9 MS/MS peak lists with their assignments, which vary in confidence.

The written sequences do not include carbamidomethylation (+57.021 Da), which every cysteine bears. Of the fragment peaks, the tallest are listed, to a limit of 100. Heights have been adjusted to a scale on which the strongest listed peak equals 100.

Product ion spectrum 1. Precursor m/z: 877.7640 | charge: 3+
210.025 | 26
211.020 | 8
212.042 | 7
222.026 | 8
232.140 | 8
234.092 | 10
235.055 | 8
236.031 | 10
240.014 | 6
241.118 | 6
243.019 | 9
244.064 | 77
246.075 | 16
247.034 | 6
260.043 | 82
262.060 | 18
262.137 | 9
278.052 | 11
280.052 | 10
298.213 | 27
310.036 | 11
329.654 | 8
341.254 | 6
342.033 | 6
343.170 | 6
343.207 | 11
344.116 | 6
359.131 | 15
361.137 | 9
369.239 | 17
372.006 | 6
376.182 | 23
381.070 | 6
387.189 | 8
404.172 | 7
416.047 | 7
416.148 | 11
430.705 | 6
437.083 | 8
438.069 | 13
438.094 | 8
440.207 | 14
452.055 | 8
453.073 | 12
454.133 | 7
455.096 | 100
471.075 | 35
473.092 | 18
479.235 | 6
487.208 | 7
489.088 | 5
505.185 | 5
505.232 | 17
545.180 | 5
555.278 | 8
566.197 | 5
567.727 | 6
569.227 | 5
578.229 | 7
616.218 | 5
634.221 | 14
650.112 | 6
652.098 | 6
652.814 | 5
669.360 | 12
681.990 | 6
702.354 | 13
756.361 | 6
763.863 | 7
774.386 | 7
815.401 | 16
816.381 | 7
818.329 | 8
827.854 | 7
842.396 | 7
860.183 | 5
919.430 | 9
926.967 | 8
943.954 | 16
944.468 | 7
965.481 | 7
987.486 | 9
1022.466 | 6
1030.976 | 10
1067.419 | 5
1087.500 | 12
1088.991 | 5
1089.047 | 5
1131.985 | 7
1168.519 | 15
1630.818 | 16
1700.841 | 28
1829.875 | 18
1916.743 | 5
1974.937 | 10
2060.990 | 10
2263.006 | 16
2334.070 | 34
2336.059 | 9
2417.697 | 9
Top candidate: LAIASDSSGEAPEVNRDSITIENDK (0.99)
Explained intensity: 23%; From protein: Large ribosomal subunit protein uL22m (MRPL22, P53881); Organism: Saccharomyces cerevisiae
Labelled peaks: 262.137 -> y2+ +DK, 376.182 -> y3+ +N, 505.232 -> y4+ +E, 652.814 -> y11++, 702.354 -> y12++ +V, 815.401 -> y14++ +PE, 1700.841 -> y15+ +A, 1829.875 -> y16+ +E, 943.954 -> y17++ +G, 987.486 -> y18++ +S, 2060.990 -> y19+ +S, 1030.976 -> y19++, 2263.006 -> y21+ +SD, 2334.070 -> y22+ +A, 816.381 -> y23+++ +I, 298.213 -> b3+ +LAI, 487.208 -> y4-H2O+, 1022.466 -> y19-NH3++, 387.189 -> internal IASD

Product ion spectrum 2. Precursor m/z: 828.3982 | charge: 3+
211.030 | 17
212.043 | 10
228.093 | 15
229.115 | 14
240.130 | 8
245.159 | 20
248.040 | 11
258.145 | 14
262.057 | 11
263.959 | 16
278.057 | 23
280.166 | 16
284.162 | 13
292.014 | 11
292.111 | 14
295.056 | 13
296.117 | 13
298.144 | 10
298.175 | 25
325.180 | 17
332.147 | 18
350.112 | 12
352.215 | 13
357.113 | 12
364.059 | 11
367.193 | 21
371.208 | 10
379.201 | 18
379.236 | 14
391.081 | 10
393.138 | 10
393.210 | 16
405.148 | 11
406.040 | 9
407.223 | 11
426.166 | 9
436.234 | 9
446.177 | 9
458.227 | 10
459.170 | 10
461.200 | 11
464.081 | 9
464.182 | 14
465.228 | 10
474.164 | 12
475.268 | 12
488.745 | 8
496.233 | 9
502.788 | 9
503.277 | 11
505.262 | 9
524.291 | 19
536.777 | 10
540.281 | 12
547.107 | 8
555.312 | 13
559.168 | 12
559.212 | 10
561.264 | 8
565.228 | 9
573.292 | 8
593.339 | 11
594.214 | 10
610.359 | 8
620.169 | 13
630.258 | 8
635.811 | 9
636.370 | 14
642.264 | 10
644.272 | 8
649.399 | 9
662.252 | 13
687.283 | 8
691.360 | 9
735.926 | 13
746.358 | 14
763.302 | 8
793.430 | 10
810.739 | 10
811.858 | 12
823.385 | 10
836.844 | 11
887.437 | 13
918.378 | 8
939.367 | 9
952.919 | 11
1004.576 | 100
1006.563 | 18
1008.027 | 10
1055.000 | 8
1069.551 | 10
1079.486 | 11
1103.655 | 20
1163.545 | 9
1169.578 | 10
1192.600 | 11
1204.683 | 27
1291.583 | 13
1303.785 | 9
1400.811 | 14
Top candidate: LHYYLSQAADEIFDALENENK (0.60)
Labelled peaks: 746.358 -> y6+, 1079.486 -> y9+ +FDA, 1192.600 -> y10+ +I, 488.745 -> b8++, 1291.583 -> b11+ +ADE, 887.437 -> b7-H2O+

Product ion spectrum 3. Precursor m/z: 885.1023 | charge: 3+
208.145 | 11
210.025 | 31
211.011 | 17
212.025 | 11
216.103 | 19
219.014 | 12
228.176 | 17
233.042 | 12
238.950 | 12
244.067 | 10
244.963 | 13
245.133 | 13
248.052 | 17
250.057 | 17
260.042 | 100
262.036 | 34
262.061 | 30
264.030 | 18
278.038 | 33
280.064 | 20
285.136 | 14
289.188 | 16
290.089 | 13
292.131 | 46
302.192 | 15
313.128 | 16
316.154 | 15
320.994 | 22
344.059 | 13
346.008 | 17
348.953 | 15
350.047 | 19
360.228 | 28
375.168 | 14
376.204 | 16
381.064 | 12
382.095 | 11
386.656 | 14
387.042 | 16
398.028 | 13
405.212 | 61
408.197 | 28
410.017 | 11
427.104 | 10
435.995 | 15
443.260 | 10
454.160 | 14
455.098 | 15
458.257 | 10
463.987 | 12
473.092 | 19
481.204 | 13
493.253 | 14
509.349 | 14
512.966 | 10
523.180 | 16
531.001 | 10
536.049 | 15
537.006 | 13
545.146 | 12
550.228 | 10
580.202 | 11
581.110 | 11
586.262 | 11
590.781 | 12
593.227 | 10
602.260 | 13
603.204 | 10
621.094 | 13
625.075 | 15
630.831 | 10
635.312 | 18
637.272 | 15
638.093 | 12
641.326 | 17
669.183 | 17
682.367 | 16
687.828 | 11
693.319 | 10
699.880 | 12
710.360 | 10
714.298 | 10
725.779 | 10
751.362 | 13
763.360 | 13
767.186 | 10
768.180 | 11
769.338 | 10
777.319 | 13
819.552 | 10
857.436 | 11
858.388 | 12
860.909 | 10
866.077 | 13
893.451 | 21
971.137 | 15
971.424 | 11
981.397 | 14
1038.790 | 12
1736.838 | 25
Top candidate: SGFIINTTSTSGIYGNFGQANYAAAK (0.60)
Labelled peaks: 289.188 -> y3+ +AAK, 360.228 -> y4+ +A, 893.451 -> y9+, 687.828 -> y13++, 292.131 -> b3+ +SGF, 405.212 -> b4+ +I

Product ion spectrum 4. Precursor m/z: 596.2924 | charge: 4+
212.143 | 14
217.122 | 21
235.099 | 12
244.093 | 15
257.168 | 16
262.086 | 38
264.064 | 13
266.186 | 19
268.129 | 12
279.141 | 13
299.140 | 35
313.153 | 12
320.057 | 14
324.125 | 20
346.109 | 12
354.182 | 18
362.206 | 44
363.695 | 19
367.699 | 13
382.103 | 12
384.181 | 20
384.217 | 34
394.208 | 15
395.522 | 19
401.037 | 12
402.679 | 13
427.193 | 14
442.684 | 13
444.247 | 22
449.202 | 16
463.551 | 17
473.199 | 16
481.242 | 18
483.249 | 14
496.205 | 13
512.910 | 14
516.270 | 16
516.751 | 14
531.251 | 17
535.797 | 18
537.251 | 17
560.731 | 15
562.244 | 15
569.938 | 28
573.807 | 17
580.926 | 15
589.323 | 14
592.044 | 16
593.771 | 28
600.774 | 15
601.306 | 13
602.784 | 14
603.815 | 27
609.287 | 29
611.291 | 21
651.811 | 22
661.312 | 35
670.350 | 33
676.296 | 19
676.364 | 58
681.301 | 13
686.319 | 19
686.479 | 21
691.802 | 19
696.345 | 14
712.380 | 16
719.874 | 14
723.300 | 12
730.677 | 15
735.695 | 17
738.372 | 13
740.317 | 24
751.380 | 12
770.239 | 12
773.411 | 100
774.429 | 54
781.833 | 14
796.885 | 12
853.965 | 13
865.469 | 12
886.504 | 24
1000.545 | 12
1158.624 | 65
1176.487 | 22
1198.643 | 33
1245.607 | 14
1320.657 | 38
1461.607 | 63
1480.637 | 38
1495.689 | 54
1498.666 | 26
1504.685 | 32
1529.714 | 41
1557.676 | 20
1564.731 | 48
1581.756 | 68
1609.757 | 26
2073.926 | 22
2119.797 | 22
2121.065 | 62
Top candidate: CTNTAQDHQKPTNLPSNISQK (0.90)
Explained intensity: 22%; From protein: ATPase expression protein 3 (AEP3, Q12089); Organism: Saccharomyces cerevisiae
Labelled peaks: 362.206 -> y3+ +SQK, 589.323 -> y5+ +NI, 676.364 -> y6+ +S, 773.411 -> y7+ +P, 886.504 -> y8+ +L, 1000.545 -> y9+ +N, 1198.643 -> y11+ +PT, 2121.065 -> y19+, 262.086 -> b2+ +CT, 691.802 -> b12++, 1609.757 -> b14+ +NL, 537.251 -> b14+++, 740.317 -> b13-NH3++, 592.044 -> precursor-NH3++++, 313.153 -> internal PTN

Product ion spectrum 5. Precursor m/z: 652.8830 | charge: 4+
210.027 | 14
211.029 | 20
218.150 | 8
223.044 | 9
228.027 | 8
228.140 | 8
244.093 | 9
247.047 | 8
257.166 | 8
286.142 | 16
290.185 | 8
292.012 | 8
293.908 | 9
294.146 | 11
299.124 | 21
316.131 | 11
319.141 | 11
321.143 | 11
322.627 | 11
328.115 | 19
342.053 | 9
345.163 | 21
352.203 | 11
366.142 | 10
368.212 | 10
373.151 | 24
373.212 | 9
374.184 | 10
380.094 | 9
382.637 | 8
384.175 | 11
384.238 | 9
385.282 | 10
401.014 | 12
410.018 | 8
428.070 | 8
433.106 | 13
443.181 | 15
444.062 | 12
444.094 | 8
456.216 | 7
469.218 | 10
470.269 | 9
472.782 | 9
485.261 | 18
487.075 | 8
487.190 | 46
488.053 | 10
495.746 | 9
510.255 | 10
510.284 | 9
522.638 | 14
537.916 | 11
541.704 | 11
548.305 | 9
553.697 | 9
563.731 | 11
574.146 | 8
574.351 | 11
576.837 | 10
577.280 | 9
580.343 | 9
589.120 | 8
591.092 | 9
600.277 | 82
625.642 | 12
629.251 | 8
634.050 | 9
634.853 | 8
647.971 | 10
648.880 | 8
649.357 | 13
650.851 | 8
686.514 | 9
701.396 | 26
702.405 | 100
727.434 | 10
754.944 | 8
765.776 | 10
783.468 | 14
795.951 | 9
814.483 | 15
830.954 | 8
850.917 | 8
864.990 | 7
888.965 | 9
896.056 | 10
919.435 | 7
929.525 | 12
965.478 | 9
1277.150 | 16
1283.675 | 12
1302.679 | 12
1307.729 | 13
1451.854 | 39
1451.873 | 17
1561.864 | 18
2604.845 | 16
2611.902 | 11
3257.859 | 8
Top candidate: ISNFDQLLILPPVRDAVKEIISK (0.60)
Labelled peaks: 1451.854 -> y13+, 896.056 -> y16++ +LIL

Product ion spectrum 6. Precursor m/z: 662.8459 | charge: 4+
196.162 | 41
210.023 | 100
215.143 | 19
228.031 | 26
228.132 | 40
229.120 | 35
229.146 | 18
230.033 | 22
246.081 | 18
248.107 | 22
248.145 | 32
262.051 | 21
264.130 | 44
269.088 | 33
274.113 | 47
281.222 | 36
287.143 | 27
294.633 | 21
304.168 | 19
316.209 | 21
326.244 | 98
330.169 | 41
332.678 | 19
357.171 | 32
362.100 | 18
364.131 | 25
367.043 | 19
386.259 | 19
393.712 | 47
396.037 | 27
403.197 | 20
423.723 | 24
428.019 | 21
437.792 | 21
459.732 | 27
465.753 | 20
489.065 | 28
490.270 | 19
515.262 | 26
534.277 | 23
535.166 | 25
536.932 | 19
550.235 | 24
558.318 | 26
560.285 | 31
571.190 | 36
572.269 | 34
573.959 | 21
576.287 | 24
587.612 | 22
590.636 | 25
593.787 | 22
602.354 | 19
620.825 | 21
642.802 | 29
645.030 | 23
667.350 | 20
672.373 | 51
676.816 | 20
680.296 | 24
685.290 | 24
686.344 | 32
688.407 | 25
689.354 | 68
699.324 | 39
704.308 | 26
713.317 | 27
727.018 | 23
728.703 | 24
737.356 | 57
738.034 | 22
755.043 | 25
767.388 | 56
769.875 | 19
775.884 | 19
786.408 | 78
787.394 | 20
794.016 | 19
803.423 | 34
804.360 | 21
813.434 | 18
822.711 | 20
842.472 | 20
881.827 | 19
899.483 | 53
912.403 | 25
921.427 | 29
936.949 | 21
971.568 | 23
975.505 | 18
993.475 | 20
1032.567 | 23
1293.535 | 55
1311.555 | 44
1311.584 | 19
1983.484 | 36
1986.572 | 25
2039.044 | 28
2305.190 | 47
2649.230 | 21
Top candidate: LVLIPEDDNLNHFQTLPTNALDR (0.60)
Labelled peaks: 689.354 -> y6+, 786.408 -> y7+ +P, 393.712 -> y7++, 899.483 -> y8+ +L, 737.356 -> y19+++, 326.244 -> b3+ +LVL, 229.120 -> y4-NH3++

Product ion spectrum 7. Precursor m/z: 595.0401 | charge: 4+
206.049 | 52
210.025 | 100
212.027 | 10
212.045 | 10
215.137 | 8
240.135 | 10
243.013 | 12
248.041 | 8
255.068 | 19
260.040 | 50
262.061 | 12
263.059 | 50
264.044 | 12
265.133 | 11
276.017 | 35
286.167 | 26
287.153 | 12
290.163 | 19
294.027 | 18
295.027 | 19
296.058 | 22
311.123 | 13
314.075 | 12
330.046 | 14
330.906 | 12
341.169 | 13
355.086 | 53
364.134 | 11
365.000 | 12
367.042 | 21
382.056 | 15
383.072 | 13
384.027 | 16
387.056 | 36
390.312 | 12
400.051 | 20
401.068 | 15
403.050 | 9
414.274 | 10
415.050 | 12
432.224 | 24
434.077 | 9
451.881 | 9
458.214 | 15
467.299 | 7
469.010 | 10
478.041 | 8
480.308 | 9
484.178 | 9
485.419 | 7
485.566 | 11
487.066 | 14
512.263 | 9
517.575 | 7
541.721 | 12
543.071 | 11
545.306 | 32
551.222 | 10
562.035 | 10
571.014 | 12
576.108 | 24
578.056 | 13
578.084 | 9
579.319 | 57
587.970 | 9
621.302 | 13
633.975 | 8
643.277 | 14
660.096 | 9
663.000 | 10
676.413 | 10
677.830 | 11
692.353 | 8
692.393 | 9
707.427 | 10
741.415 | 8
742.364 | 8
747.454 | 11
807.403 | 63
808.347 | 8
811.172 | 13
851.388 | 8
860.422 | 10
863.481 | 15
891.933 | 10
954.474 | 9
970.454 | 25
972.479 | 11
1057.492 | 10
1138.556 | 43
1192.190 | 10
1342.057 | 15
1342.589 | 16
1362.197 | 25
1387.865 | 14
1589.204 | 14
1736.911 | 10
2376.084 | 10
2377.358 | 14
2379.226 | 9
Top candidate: KSAGLENSHVDMTEDAITALM(+15.99)K (0.55)
Labelled peaks: 579.319 -> y5+, 290.163 -> y5++, 692.393 -> y6+ +I, 512.263 -> b10++, 1138.556 -> b11+ +D, 633.975 -> b18+++, 414.274 -> y4-CH4SO+

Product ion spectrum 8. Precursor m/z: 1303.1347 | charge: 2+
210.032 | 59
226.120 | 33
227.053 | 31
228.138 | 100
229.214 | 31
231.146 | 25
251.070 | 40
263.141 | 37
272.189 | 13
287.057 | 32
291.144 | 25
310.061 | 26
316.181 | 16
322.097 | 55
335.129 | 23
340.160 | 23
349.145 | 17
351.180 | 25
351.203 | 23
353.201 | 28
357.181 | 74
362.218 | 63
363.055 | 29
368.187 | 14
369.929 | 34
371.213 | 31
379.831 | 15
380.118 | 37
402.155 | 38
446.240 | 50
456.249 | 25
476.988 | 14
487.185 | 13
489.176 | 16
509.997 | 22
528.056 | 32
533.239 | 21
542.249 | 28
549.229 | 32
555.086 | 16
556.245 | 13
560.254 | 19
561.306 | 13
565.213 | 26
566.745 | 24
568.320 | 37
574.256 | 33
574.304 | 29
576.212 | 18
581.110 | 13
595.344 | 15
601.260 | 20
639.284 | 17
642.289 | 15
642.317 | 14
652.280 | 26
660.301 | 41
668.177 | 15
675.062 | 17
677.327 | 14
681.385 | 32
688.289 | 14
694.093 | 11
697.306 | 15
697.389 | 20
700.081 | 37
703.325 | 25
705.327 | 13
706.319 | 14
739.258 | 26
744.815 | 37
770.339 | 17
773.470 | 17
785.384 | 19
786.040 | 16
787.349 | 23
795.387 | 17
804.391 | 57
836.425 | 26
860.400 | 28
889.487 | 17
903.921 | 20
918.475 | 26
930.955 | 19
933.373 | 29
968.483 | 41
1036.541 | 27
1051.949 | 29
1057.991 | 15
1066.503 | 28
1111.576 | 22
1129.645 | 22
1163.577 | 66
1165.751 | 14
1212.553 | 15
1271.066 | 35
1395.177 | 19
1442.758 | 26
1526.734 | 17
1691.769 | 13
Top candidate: NLEYGQVLYSQFPNFSQTQVDK (0.90)
Explained intensity: 15%; From protein: Large ribosomal subunit protein mL67 (MHR1, Q06630); Organism: Saccharomyces cerevisiae
Labelled peaks: 1066.503 -> y9+, 1163.577 -> y10+ +P, 228.138 -> b2+ +NL, 357.181 -> b3+ +E, 705.327 -> b6+ +YGQ, 804.391 -> b7+ +V, 688.289 -> b6-NH3+, 787.349 -> b7-NH3+, 677.327 -> a6+

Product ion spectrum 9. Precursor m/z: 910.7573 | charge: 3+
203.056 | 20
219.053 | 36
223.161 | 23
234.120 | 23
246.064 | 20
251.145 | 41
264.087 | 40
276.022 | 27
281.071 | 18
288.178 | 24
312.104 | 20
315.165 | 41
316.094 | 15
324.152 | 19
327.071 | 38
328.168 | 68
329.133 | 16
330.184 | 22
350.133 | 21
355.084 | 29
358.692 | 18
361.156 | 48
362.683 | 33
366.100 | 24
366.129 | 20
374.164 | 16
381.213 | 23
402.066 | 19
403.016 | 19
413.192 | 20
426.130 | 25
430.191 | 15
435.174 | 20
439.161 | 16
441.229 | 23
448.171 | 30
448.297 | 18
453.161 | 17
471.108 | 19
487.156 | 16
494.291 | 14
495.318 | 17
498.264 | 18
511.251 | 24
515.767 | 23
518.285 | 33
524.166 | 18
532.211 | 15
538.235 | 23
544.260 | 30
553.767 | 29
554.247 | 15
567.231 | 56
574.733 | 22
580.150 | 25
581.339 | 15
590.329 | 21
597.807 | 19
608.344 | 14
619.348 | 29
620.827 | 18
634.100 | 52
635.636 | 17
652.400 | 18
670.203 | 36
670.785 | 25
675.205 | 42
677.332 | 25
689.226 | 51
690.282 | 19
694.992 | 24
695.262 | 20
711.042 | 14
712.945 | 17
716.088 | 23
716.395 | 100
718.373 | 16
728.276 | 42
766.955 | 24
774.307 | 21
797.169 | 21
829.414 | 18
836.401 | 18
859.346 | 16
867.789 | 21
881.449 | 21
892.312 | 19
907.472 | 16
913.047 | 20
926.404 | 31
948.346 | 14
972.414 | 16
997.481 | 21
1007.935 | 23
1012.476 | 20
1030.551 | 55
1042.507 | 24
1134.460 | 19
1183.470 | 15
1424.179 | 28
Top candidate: NDDNNNSINFFEIYNSLPTLEEK (0.60)
Labelled peaks: 518.285 -> y4+, 716.395 -> y6+ +PT, 358.692 -> y6++, 1030.551 -> y9+ +NSL, 515.767 -> y9++, 718.373 -> y12++ +EIY, 670.203 -> b6-NH3+

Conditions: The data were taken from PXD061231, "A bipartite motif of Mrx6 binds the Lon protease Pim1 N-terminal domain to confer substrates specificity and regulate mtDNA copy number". Sample source (organism): Saccharomyces cerevisiae. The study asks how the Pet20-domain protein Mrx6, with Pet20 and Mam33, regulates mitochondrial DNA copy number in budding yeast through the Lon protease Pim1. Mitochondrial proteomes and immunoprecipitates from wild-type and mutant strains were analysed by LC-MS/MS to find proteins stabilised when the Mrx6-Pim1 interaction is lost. Enzymatic digestion was performed using trypsin. Recorded on impact II. Peaks come from MaxQuant's processed lists, in which most multiply charged fragments are given as 1+.